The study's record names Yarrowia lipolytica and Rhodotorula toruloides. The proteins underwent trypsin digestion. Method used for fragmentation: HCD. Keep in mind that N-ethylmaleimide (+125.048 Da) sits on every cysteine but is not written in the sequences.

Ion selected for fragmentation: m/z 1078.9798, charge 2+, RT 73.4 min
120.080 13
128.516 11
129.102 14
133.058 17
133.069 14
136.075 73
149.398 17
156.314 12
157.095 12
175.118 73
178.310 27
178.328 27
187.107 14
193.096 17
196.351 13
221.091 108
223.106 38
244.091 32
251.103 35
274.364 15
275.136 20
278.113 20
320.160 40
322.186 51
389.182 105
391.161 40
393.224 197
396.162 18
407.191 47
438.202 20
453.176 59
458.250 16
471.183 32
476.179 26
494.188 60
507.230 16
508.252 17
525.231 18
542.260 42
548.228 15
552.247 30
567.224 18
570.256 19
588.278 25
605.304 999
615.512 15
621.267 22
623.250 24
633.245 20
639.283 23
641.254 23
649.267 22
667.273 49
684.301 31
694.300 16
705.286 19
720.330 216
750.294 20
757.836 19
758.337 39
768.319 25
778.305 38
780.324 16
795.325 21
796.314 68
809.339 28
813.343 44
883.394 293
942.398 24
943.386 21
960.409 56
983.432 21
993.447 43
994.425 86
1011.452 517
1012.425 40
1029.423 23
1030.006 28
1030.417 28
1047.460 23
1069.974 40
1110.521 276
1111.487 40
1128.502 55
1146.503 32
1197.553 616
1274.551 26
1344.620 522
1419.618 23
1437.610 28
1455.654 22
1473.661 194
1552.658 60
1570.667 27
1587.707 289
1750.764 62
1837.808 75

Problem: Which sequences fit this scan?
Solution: YGVSYNEFSVQYDPDAFR, firm

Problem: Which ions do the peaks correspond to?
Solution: F immonium (120.08) | Y immonium (136.08) | y1 (175.12) | int VS (187.11) | a2 (193.10) | b2 (221.09) | int SY-CO (223.11) | int NE (244.09) | int SY (251.10) | int YN (278.11) | b3 (320.16) | y2 (322.19) | b4-H2O (389.18) | int NEF (391.16) | y3 (393.22) | b4 (407.19) | int SYNE (494.19) | y4 (508.25) | a5 (542.26) | b5-H2O (552.25) | b5 (570.26) | y5-NH3 (588.28) | y5 (605.30) | b6-NH3 (667.27) | b6 (684.30) | y6 (720.33) | b7-H2O (795.33) | b7-NH3 (796.31) | b7 (813.34) | y7 (883.39) | b8-H2O (942.40) | b8-NH3 (943.39) | b8 (960.41) | y8-H2O (993.45) | y8-NH3 (994.43) | y8 (1011.45) | b9-H2O (1029.42) | b9-NH3 (1030.42) | parent-H2O++ (1069.97) | y9 (1110.52) | b10-H2O (1128.50) | b10 (1146.50) | y10 (1197.55) | y11 (1344.62) | b12-H2O (1419.62) | y12-H2O (1455.65) | y12 (1473.66) | b13 (1552.66) | y13-NH3 (1570.67) | y13 (1587.71) | y14 (1750.76) | y15 (1837.81)